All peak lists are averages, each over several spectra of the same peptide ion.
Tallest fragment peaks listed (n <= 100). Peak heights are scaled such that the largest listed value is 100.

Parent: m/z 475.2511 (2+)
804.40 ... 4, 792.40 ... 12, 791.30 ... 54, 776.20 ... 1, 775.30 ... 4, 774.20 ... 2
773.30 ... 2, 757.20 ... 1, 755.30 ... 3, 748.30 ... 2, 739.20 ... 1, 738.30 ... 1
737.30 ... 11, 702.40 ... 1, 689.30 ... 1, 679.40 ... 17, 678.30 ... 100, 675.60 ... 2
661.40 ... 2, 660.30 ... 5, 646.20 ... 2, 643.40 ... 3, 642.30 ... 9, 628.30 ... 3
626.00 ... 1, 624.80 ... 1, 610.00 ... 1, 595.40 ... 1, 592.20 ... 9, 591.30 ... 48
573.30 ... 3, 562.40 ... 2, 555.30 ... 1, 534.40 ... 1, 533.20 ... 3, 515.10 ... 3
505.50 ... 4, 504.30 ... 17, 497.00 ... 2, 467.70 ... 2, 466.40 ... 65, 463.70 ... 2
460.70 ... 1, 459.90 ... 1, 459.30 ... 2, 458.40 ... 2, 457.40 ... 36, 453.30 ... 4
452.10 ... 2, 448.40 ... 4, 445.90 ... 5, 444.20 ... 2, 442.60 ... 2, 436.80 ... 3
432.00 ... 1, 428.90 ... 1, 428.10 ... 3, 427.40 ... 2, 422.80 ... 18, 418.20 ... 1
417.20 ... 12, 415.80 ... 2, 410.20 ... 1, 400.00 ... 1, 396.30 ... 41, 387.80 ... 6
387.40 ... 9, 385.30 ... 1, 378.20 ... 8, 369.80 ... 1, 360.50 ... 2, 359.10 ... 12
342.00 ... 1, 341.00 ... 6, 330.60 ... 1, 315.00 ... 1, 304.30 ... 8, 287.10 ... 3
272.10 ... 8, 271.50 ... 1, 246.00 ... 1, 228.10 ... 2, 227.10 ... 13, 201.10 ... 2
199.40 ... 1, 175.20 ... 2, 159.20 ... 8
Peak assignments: y2 (304.30), y3 (417.20), y4 (504.30), y5 (591.30), y6 (678.30), y7 (791.30), y7^2+ (396.30), b2 (159.20), b3 (272.10), b4 (359.10), b6 (533.20), b8 (775.30), y5-H2O (573.30), y6-H2O (660.30), y7-H2O (773.30), y7-H2O^2+ (387.40), y8-H2O^2+ (422.80), b4-H2O (341.00), b5-H2O (428.10), b6-H2O (515.10), b7-H2O (628.30), precursor-H2O^2+ (466.40), y3 13C (418.20), y5 13C (592.20), y6-H2O 13C (661.40), y6 13C (679.40), b8 13C (776.20), y7 13C (792.40)
Ranked matches:
  SALSSSIER	0.99
Modified residues: none; Theoretical neutral mass: 948.4876 Da; Matched intensity: 72%; Bond coverage: 7 of 8; From protein: Flagellin (fliC, P04949); Taxon: Escherichia coli

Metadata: Biological source: Escherichia coli. Fragmentation method: CID. Fragment masses are of low resolution, good to about 0.5 m/z.